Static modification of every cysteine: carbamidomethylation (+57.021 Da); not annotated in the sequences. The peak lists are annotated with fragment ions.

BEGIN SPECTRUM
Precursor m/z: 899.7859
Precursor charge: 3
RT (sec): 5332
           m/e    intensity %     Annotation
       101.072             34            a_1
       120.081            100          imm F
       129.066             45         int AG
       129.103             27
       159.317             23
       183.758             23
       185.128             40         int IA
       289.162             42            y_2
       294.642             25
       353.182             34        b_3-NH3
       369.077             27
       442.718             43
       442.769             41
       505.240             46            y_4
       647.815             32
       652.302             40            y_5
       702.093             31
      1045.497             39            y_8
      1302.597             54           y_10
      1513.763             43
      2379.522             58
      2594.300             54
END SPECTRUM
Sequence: QQIAEGNAAGALASLEQFFVFSENR (uncertain)
Observed mass: 2696.336 Da

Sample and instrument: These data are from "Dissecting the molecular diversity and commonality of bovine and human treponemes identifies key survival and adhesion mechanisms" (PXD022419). The proteins were cleaved with trypsin. The instrument used was Q Exactive.